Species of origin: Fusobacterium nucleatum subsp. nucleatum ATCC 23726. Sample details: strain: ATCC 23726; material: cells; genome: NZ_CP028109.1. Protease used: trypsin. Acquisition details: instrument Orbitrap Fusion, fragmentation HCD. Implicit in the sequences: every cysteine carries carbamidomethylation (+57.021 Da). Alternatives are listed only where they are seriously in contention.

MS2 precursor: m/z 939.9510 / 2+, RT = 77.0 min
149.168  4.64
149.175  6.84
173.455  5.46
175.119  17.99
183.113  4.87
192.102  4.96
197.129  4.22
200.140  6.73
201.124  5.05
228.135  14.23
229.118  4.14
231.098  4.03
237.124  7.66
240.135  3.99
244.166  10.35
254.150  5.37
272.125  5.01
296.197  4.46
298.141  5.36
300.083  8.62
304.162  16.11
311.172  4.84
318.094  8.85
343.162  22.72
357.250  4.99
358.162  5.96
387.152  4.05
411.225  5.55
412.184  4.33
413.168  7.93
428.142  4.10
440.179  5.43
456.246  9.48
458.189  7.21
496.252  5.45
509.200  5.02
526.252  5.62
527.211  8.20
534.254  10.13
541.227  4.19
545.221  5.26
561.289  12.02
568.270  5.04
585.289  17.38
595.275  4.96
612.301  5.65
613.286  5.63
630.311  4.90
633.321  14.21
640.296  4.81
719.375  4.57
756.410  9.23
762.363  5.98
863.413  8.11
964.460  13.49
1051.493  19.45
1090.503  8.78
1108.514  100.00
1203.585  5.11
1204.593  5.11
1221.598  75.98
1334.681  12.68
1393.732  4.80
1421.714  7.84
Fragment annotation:
y1	175.119
SI-H2O internal	183.113
a3	200.140
SI internal	201.124
b3	228.135
EV internal	229.118
TE internal	231.098
GVD internal	272.125
DDS-H2O internal	300.083
y2	304.162
DDS internal	318.094
b4	343.162
GVDD internal	387.152
b5-H2O	440.179
b5	458.189
y9²⁺	526.252
b6-H2O	527.211
y4	534.254
b6	545.221
y5	633.321
b7-H2O	640.296
y6	762.363
y7	863.413
y8	964.460
y9	1051.493
y10-H2O	1090.503
y10	1108.514
y11-H2O	1203.585
y11-H2O 13C	1204.593
y11	1221.598
y12	1334.681
y13	1421.714
Top hit: AGVDDSILGSTTEVTEER (prob. 99%)
Molecular formula: C76H127N21O34 | Share of listed intensity explained: 69% | Backbone bonds with an ion: 14 of 17 | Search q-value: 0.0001 | Protein: Sodium/glutamate symporter (HMPREF3221_02187, A0A133NFU0) | Residues: 197-214 | Neutral mass: 1877.887 Da | Stretches of unproven order: A1-V3, T15-E16